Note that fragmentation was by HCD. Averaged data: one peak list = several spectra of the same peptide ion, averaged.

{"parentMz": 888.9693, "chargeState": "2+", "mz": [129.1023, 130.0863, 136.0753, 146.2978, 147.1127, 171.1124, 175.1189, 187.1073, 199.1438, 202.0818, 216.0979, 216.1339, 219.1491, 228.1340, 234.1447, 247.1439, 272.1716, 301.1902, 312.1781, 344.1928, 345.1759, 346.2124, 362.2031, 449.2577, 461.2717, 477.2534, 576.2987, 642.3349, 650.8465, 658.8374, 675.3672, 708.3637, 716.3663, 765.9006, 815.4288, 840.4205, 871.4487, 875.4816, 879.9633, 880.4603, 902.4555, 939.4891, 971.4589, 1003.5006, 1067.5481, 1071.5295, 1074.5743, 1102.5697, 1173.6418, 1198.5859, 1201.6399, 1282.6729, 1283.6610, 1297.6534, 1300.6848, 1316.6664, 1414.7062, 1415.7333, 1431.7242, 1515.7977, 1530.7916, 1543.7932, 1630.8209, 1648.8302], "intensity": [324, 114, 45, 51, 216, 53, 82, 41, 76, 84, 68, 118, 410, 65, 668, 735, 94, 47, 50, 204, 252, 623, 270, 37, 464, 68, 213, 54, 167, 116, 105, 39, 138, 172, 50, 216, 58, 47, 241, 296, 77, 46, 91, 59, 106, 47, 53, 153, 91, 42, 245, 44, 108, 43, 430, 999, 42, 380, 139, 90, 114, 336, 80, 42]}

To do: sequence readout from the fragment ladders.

The neutral mass calculated from the precursor m/z 888.9693 and charge 2+ is 1775.924 Da.

y series, reading in from the C-terminus, initial value water plus a proton (19.018):
y1 147.1127: +128.0949 = K
y2 234.1447: +87.0320 = S
y3 362.2031: +128.0584 = Q
y4 461.2717: +99.0686 = V
y5 576.2987: +115.0270 = D
y6 675.3672: +99.0685 = V
y8 875.4816: +200.1144 = a gap consistent with L/I + S, or T + V
y ion 1300.6848: +425.2032 = a gap of unknown composition
y ion 1431.7242: +131.0394 = M
y ion 1530.7916: +99.0674 = V
Interval from the last y ion to the full peptide (MH+): 246.14 = a gap consistent with F + V

The b-ion series, read from the N-terminus, with a start of 1.007 (one proton):
b2 247.1439: +246.1366 = a gap consistent with F + V
b3 346.2124: +99.0685 = V
b4 477.2534: +131.0410 = M
b ion 902.4555: +425.2021 = a gap of unknown composition
b ion 1003.5006: +101.0451 = T
b ion 1102.5697: +99.0691 = V
b ion 1201.6399: +99.0702 = V
b ion 1316.6664: +115.0265 = D
b ion 1415.7333: +99.0669 = V
b ion 1543.7932: +128.0599 = Q
b ion 1630.8209: +87.0277 = S
Last b -> MH+ - H2O (whole peptide): 128.10 = K

These singly charged ions give only part of the sequence: (246.1366 Da)VM(425.2021 Da)TVVDVQSK.

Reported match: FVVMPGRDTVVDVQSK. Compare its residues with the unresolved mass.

246.1366: FV, 246.137 by calculation
425.2021: PGRD, 425.202 by calculation
Whole peptide: calculated 1775.924 Da, measured 1775.924.

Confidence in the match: very strong
What each peak is:
147.11 y1
234.14 y2
362.20 y3
461.27 y4
576.30 y5
675.37 y6
875.48 y8
1300.68 y12
650.85 y12²⁺
1431.72 y13
716.37 y13²⁺
1530.79 y14
765.90 y14²⁺
815.43 y15²⁺
247.14 b2
346.21 b3
477.25 b4
902.46 b8
1003.50 b9
1102.57 b10
1201.64 b11
1316.67 b12
658.84 b12²⁺
1415.73 b13
708.36 b13²⁺
1543.79 b14
1630.82 b15
129.10 y1-H2O
130.09 y1-NH3
216.13 y2-H2O
344.19 y3-H2O
345.18 y3-NH3
1282.67 y12-H2O
1283.66 y12-NH3
642.33 y12-NH3²⁺
1414.71 y13-NH3
219.15 a2
449.26 a4
1074.57 a10
1173.64 a11
1515.80 a14
879.96 p-H2O²⁺
880.46 p-NH3²⁺
199.14 internal VV
216.10 internal QS
228.13 internal VQ